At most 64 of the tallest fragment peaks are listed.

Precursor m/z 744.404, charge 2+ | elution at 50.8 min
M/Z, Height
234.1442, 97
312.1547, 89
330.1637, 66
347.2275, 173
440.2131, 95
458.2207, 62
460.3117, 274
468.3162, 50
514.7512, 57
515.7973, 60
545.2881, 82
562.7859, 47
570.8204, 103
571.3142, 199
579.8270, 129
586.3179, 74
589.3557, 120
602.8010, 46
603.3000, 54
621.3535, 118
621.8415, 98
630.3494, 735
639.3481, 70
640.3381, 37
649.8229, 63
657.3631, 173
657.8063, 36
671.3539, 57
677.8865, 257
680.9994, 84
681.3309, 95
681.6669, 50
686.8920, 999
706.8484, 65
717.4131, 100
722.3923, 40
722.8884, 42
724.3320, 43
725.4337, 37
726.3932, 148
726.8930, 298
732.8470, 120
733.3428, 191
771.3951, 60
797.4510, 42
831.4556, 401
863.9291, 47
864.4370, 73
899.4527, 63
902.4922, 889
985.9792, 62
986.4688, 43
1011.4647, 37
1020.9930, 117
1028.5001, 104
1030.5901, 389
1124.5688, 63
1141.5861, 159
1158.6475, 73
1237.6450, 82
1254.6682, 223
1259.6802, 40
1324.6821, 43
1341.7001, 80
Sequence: DLTQKANQELLSK
Reliability: 0.99
Modified residues: none
Formula: C63H110N18O23
Calculated monoisotopic mass: 1486.7991 Da
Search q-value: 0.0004
Measured neutral mass: 1486.793 Da
Residues the ladder does not order: none
Identified fragments: y12++ at 686.8920; y8 at 902.4922; y11++ at 630.3494; y7 at 831.4556; y9 at 1030.5901; y4 at 460.3117; y12-H2O++ at 677.8865; b11 at 1254.6682; y10-NH3++ at 571.3142; y3 at 347.2275; b10 at 1141.5861; y10++ at 579.8270; y5 at 589.3557; b9 at 1028.5001; y10-H2O++ at 570.8204; y6 at 717.4131; y11-NH3++ at 621.8415; y2 at 234.1442; b4-H2O at 440.2131; b3-H2O at 312.1547; b11-NH3 at 1237.6450; b12 at 1341.7001; b5 at 586.3179; y10 at 1158.6475; b6-H2O at 639.3481; b3 at 330.1637; b8 at 899.4527; b4 at 458.2207; b7 at 771.3951; y9++ at 515.7973; b9++ at 514.7512; b12++ at 671.3539; b10-NH3++ at 562.7859; b12-NH3 at 1324.6821; y11 at 1259.6802; b9-NH3 at 1011.4647

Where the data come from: The enzyme used for digestion was trypsin. Note that the data were acquired on LTQ Orbitrap Velos with CID fragmentation.